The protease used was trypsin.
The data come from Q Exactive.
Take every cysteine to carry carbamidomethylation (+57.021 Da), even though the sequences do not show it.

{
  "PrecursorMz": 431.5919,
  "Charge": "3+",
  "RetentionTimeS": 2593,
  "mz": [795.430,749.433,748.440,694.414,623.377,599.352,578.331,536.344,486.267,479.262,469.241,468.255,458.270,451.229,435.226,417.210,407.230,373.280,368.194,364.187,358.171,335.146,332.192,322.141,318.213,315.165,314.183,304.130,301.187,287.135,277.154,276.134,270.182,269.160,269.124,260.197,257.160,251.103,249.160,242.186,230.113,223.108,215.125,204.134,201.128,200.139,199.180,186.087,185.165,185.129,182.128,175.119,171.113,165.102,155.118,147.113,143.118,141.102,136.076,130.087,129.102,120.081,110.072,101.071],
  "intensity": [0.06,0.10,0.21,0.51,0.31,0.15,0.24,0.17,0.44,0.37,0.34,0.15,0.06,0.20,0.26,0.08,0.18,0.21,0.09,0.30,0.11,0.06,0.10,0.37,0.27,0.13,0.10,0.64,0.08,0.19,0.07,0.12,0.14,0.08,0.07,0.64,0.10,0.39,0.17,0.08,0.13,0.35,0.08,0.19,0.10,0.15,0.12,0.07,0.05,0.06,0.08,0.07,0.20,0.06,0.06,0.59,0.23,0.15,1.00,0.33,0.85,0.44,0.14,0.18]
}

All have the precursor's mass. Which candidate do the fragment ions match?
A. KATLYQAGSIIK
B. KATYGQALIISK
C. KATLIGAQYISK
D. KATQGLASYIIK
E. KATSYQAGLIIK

D, KATQGLASYIIK.

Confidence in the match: firm
Interpreted peaks: 101.071 = imm. Q, 129.102 = y1-H2O, 130.087 = y1-NH3, 136.076 = imm. Y, 147.113 = y1, 182.128 = b2-H2O, 200.139 = b2, 215.125 = b4^2, 242.186 = y2-H2O, 260.197 = y2, 269.124 = internal TQG-H2O, 287.135 = internal TQG, 301.187 = b3, 304.130 = internal ASY-H2O, 322.141 = internal ASY, 358.171 = internal ATQG, 364.187 = internal SYI, 373.280 = y3, 435.226 = internal LASY, 458.270 = a5, 468.255 = b5-H2O, 469.241 = b5-NH3, 486.267 = b5, 536.344 = y4, 599.352 = b6, 623.377 = y5, 694.414 = y6
Looks chimeric with: IGIVFQGK, 2+, precursor 431.26. Ions: 171.113 = b2, 204.134 = y2, 332.192 = y3, 479.262 = y4, 578.331 = y5, 748.440 = y7